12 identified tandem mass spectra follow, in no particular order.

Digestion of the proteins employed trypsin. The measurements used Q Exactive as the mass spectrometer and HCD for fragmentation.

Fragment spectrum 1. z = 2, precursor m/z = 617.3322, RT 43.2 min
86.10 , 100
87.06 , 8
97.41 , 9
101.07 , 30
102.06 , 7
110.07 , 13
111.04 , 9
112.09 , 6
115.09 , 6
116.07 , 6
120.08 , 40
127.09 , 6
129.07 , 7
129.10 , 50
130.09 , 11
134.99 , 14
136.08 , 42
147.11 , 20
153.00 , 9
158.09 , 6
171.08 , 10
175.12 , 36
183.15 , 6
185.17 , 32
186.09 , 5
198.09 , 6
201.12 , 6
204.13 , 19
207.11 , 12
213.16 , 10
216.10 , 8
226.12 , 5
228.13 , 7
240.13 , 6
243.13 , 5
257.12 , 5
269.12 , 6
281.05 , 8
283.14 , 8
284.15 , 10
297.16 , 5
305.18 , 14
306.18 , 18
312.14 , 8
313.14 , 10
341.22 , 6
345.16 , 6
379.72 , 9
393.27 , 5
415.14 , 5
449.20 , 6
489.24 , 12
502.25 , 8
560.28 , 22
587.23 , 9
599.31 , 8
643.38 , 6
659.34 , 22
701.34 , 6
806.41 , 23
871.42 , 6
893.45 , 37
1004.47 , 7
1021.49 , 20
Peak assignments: imm(L/I) at 86.10 | imm(N) at 87.06 | imm(Q) at 101.07 | imm(E) at 102.06 | imm(R-NH3) at 112.09 | imm(F) at 120.08 | y(1)-NH3 at 158.09 | y(1) at 175.12 | a(2) at 185.17 | AN internal at 186.09 | QS-H2O internal at 198.09 | b(2) at 213.16 | QS internal at 216.10 | VQ internal at 228.13 | ANA internal at 257.12 | b(3) at 341.22 | y(4) at 489.24 | y(9)-H2O++ at 502.25 | y(5) at 560.28 | y(6) at 659.34 | y(7) at 806.41 | y(8) at 893.45 | y(9)-NH3 at 1004.47 | y(9) at 1021.49
Possible peptides:
1. LVQSFVANAER (very high)
Explained intensity: 52% | Bonds covered: 7 of 10

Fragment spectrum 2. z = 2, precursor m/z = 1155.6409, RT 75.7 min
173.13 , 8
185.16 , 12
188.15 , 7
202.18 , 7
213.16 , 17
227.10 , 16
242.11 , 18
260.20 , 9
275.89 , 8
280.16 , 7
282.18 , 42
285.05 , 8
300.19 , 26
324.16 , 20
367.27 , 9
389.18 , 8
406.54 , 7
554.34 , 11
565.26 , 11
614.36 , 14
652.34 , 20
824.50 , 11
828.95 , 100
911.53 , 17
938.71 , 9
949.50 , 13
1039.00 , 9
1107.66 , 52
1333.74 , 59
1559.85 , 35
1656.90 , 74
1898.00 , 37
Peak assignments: a(2) at 185.16 | b(2) at 213.16 | PE internal at 227.10 | PGS internal at 242.11 | b(3)-H2O at 282.18 | b(3) at 300.19 | PPE internal at 324.16 | y(5) at 614.36 | y(7) at 824.50 | y(15)++ at 828.95 | y(8) at 911.53 | y(18)++ at 949.50 | y(10) at 1107.66 | y(12) at 1333.74 | y(14) at 1559.85 | y(15) at 1656.90 | y(18) at 1898.00
Possible peptides:
1. VLSLPGSPPEPEPVSPLPTQLR (high)
Explained intensity: 80% | Bonds covered: 10 of 21

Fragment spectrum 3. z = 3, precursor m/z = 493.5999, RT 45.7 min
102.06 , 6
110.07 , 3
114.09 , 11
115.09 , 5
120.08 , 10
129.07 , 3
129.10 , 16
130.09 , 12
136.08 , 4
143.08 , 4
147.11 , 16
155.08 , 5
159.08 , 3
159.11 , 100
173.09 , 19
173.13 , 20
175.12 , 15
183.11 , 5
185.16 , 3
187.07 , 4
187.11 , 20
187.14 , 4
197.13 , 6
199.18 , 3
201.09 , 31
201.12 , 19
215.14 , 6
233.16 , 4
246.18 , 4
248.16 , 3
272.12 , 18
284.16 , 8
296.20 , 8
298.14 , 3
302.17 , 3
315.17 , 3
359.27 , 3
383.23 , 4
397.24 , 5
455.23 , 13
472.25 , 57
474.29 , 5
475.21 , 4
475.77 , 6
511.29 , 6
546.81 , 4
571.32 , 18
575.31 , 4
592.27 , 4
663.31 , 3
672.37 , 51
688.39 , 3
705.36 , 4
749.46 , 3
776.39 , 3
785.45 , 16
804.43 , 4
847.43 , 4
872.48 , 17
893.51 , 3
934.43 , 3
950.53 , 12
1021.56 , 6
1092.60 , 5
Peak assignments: imm(E) at 102.06 | imm(F) at 120.08 | y(1)-H2O at 129.10 | y(1)-NH3 at 130.09 | y(1) at 147.11 | a(2) at 159.11 | b(2) at 187.11 | y(2) at 246.18 | AEA internal at 272.12 | y(3) at 359.27 | y(4) at 474.29 | y(9)++ at 475.77 | y(10)++ at 511.29 | y(11)++ at 546.81 | y(6) at 749.46 | y(8) at 893.51 | y(9) at 950.53 | y(10) at 1021.56 | y(11) at 1092.60
Possible peptides:
1. SVAEAAGGSFKDIVK (very high)
Explained intensity: 38% | Bonds covered: 10 of 14

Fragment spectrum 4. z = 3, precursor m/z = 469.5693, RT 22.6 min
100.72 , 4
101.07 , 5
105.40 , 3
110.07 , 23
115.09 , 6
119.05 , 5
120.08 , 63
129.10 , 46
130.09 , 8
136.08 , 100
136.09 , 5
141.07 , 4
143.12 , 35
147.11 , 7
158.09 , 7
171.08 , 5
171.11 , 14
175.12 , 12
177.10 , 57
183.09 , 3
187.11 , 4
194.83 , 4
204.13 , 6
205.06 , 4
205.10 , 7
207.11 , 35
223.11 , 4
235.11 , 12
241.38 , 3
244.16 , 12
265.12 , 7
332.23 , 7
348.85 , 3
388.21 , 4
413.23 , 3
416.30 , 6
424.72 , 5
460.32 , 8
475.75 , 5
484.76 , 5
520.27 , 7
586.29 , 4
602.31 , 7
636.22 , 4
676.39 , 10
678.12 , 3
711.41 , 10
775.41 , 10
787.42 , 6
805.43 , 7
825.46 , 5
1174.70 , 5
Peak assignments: imm(F) at 120.08 | y(1)-H2O at 129.10 | y(1)-NH3 at 130.09 | imm(Y) at 136.08 | y(1) at 147.11 | a(2) at 177.10 | y(2)-NH3 at 187.11 | y(2) at 204.13 | b(2) at 205.10 | YA-CO internal at 207.11 | YA internal at 235.11 | y(3) at 332.23 | y(4) at 460.32 | y(8)-H2O++ at 475.75 | y(8)++ at 484.76 | y(9)++ at 520.27 | y(6) at 676.39 | y(7)-H2O at 787.42 | y(7) at 805.43
Possible peptides:
1. GFYAYETDKKGK (very high)
Explained intensity: 63% | Bonds covered: 9 of 11

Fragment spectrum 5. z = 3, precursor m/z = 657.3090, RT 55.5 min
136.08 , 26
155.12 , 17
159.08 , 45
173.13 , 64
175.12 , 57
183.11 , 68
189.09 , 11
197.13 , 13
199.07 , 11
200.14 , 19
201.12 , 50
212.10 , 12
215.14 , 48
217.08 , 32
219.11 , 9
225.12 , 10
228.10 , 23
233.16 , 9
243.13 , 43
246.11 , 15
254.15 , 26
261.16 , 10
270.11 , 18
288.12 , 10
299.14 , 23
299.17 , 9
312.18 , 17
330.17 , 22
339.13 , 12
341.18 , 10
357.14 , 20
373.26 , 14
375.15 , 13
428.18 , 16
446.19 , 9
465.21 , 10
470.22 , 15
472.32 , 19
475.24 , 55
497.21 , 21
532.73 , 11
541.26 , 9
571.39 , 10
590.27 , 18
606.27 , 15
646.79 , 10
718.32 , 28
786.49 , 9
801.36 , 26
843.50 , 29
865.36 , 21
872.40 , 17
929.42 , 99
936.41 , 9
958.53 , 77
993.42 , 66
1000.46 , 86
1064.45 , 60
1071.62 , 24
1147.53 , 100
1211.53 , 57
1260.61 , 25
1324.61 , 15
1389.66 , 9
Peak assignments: imm(Y) at 136.08 | a(2) at 173.13 | y(1) at 175.12 | b(2)-H2O at 183.11 | b(2) at 201.12 | SAS-H2O internal at 228.10 | SAS internal at 246.11 | b(3)-H2O at 254.15 | ASE-H2O internal at 270.11 | ASE internal at 288.12 | y(2) at 312.18 | SEI internal at 330.17 | b(4)-H2O at 341.18 | SASE internal at 375.15 | y(3) at 475.24 | y(9)++ at 532.73 | y(4) at 590.27 | y(10)++ at 606.27 | y(5) at 718.32 | y(6)-CH4SO at 801.36 | y(6) at 865.36 | y(7)-CH4SO at 872.40 | y(8)-CH4SO at 929.42 | y(7) at 936.41 | y(8) at 993.42 | y(9)-CH4SO at 1000.46 | y(9) at 1064.45 | y(10)-CH4SO at 1147.53 | y(10) at 1211.53 | y(11)-CH4SO at 1260.61 | y(11) at 1324.61 | y(12)-CH4SO at 1389.66
Possible peptides:
1. LSASASEIFAGAM[Oxidation]QDYHR (very high)
Explained intensity: 65% | Bonds covered: 12 of 17

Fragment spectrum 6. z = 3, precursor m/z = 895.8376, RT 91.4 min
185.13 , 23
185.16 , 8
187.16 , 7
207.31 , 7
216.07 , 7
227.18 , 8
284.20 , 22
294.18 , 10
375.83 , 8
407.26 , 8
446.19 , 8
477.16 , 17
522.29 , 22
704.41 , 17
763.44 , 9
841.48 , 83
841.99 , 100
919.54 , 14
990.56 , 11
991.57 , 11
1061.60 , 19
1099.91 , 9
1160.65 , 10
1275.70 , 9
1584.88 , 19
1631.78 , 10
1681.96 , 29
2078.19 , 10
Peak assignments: b(2) at 185.13 | b(3) at 284.20 | PPV internal at 294.18 | IPPV internal at 407.26 | PPVLD internal at 522.29 | y(6) at 704.41 | y(16)++ at 841.48 | y(16)++ isotope at 841.99 | y(8) at 919.54 | y(9) at 990.56 | b(19)++ at 991.57 | y(10) at 1061.60 | y(12) at 1275.70 | y(15) at 1584.88 | y(16) at 1681.96
Possible peptides:
1. ALVLDDTYIPPVLDVAASKPLTAFR (high)
Explained intensity: 77% | Bonds covered: 9 of 24

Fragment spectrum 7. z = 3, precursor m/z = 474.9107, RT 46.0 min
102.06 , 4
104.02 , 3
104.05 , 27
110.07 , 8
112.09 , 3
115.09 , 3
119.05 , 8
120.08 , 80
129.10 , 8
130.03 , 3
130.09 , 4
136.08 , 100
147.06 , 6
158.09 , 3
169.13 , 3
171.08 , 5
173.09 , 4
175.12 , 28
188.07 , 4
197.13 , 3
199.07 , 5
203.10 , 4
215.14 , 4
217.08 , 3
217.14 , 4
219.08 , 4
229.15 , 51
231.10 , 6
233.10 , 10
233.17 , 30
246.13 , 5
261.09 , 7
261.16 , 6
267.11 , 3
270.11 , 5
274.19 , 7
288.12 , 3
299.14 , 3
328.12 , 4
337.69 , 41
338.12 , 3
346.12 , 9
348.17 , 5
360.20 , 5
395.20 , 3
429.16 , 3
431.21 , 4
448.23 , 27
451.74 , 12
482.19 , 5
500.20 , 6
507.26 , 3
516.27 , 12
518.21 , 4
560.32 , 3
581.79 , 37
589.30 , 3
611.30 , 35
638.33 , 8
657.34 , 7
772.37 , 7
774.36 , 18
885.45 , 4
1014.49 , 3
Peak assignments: imm(E) at 102.06 | imm(M) at 104.05 | imm(R-NH3) at 112.09 | imm(F) at 120.08 | y(1)-NH3 at 158.09 | y(1) at 175.12 | ME-CO internal at 233.10 | a(2) at 233.17 | ME internal at 261.09 | b(2) at 261.16 | y(6)++ at 337.69 | y(3) at 360.20 | y(7)++ at 395.20 | y(8)++ at 451.74 | y(9)-H2O++ at 507.26 | y(9)++ at 516.27 | y(10)++ at 581.79 | y(11)++ at 638.33 | y(6)-NH3 at 657.34 | y(7)-NH3 at 772.37 | y(8)-NH3 at 885.45 | y(9)-NH3 at 1014.49
Possible peptides:
1. FLMELDGTRGQR (very high)
Explained intensity: 46% | Bonds covered: 8 of 11

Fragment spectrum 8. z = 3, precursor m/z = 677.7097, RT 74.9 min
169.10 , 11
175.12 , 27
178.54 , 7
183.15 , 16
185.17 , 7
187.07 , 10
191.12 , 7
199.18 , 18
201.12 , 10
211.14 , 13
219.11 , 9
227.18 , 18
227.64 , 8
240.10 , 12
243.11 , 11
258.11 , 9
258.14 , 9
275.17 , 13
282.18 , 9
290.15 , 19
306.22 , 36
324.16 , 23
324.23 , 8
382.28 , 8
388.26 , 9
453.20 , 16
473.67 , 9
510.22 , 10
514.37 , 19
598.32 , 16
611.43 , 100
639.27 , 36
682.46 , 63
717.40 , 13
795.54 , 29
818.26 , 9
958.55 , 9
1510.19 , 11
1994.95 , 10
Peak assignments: AP internal at 169.10 | y(1) at 175.12 | PI-CO internal at 183.15 | EG internal at 187.07 | a(2) at 199.18 | PI internal at 211.14 | b(2) at 227.18 | EQ-H2O internal at 240.10 | QN internal at 243.11 | EQ internal at 258.11 | IAP internal at 282.18 | y(5)++ at 306.22 | PPE internal at 324.16 | PIL internal at 324.23 | PPEE internal at 453.20 | y(4) at 514.37 | b(5) at 598.32 | y(5) at 611.43 | PPEEGE internal at 639.27 | y(6) at 682.46 | y(13)++ at 717.40 | y(7) at 795.54
Possible peptides:
1. LLEQNPPEEGEIAPILLR (high)
Explained intensity: 76% | Bonds covered: 7 of 17

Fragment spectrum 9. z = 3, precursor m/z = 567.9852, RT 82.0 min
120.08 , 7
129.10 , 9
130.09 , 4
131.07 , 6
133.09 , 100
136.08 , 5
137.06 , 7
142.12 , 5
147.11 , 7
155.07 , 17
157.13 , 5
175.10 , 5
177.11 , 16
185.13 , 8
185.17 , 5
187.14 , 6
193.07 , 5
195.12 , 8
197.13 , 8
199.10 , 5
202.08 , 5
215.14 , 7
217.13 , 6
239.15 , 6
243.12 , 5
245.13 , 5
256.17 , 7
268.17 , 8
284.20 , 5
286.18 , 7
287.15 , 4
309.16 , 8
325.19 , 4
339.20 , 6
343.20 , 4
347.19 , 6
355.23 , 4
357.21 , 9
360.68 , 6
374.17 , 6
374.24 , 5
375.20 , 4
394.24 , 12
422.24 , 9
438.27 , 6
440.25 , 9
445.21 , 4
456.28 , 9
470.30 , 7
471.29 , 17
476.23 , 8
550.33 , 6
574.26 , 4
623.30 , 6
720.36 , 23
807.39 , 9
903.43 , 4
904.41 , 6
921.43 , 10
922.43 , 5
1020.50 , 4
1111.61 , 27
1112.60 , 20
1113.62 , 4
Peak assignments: imm(F) at 120.08 | y(1)-H2O at 129.10 | y(1)-NH3 at 130.09 | y(1) at 147.11 | a(2) at 187.14 | b(2)-H2O at 197.13 | b(2) at 215.14 | ALA internal at 256.17 | b(3)-H2O at 268.17 | LAV internal at 284.20 | b(3) at 286.18 | y(3) at 347.19 | ALAV internal at 355.23 | TALA internal at 357.21 | y(6)++ at 360.68 | PFE internal at 374.17 | PFEA internal at 445.21 | b(5) at 470.30 | y(4) at 476.23 | PFEAE internal at 574.26 | y(5) at 623.30 | y(6) at 720.36 | y(7) at 807.39 | y(8)-H2O at 903.43 | y(8)-NH3 at 904.41 | y(8) at 921.43 | y(9) at 1020.50
Possible peptides:
1. LTALAVLVNSPFEAEK (very high)
Explained intensity: 34% | Bonds covered: 11 of 15

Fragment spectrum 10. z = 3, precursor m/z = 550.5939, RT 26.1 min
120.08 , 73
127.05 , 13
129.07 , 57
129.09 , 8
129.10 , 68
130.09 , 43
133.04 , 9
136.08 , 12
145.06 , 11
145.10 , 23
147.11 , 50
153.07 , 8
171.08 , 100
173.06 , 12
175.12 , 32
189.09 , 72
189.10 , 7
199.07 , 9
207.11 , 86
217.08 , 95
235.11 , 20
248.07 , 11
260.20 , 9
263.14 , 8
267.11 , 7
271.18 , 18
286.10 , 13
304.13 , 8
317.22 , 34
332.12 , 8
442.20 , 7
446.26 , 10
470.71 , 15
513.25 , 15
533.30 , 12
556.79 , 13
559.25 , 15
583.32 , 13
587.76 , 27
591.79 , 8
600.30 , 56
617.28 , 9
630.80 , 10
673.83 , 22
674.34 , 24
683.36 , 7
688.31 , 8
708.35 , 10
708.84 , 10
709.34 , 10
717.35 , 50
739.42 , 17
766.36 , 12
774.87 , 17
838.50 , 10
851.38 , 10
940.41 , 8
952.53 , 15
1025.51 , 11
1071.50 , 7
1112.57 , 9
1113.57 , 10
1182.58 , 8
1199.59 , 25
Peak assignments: imm(F) at 120.08 | y(1)-H2O at 129.10 | y(1)-NH3 at 130.09 | imm(C(cam)) at 133.04 | y(1) at 147.11 | a(2) at 189.09 | b(2)-H2O at 199.07 | SF-CO internal at 207.11 | b(2) at 217.08 | SF internal at 235.11 | SC[Carbamidomethyl] internal at 248.07 | y(2) at 260.20 | HE internal at 267.11 | b(3)-H2O at 286.10 | y(3) at 317.22 | y(4) at 446.26 | y(9)++ at 556.79 | y(5) at 583.32 | y(10)-NH3++ at 591.79 | y(10)++ at 600.30 | y(11)++ at 673.83 | y(11)++ isotope at 674.34 | y(12)-H2O++ at 708.35 | y(12)-NH3++ at 708.84 | y(12)++ at 717.35 | y(6) at 739.42 | y(13)-NH3++ at 766.36 | y(13)++ at 774.87 | y(7) at 838.50 | y(8) at 952.53 | y(9) at 1112.57 | y(9) isotope at 1113.57 | y(10)-NH3 at 1182.58 | y(10) at 1199.59
Possible peptides:
1. TDSFSC[Carbamidomethyl]NVRHEGLK (very high)
Explained intensity: 65% | Bonds covered: 13 of 13

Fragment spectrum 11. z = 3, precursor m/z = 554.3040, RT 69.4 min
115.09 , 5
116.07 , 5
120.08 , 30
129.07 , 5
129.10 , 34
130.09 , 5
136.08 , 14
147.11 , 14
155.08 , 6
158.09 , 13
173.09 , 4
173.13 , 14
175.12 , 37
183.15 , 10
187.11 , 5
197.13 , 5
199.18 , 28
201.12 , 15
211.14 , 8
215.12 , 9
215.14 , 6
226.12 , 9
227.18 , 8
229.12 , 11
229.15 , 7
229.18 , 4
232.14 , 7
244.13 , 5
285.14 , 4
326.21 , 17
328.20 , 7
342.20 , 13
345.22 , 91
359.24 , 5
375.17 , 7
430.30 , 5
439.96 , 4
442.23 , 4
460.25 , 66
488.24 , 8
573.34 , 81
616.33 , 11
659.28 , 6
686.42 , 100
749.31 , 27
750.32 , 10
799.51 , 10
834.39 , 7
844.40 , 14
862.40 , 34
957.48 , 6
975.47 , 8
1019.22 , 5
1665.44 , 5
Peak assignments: y(1)-NH3 at 158.09 | y(1) at 175.12 | LI-CO internal at 199.18 | DL-CO internal at 201.12 | y(2)-NH3 at 215.12 | LI internal at 227.18 | DL internal at 229.12 | y(2) at 232.14 | DK internal at 244.13 | y(3)-NH3 at 328.20 | DLI internal at 342.20 | y(3) at 345.22 | b(3) at 375.17 | y(4) at 460.25 | b(9)++ at 488.24 | y(5) at 573.34 | y(6) at 686.42 | b(7) at 749.31 | y(7) at 799.51 | b(8)-H2O at 844.40 | b(8) at 862.40 | b(9)-H2O at 957.48 | b(9) at 975.47
Possible peptides:
1. MDKGTTDLILIDLGR (very high)
Explained intensity: 69% | Bonds covered: 9 of 14

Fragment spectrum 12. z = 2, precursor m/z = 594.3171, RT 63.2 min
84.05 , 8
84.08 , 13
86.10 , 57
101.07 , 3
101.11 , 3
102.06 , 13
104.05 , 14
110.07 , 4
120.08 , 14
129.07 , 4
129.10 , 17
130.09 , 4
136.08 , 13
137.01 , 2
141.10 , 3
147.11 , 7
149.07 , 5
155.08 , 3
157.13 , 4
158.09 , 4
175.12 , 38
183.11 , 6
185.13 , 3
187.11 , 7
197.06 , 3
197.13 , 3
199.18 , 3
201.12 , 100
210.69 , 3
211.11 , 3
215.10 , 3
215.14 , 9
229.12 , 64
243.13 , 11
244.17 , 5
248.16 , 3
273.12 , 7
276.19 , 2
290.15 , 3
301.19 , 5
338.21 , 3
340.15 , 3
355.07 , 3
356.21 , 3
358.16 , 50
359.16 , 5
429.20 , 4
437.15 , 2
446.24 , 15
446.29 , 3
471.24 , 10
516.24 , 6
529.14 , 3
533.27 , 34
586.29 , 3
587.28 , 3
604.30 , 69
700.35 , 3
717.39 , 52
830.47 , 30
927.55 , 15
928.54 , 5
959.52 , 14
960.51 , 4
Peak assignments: imm(E-H2O) at 84.05 | imm(K-NH3) at 84.08 | imm(L/I) at 86.10 | imm(K) at 101.11 | imm(E) at 102.06 | y(1)-H2O at 129.10 | y(1)-NH3 at 130.09 | y(1) at 147.11 | LA-CO internal at 157.13 | LA internal at 185.13 | a(2) at 201.12 | b(2)-H2O at 211.11 | EL-CO internal at 215.14 | b(2) at 229.12 | EL internal at 243.13 | b(3)-H2O at 340.15 | b(3) at 358.16 | b(4) at 471.24 | y(4)-NH3 at 516.24 | y(4) at 533.27 | y(5)-NH3 at 587.28 | y(5) at 604.30 | y(6) at 717.39 | y(7) at 830.47 | y(8) at 959.52
Possible peptides:
1. VEELLADRDK (very high)
Explained intensity: 71% | Bonds covered: 6 of 9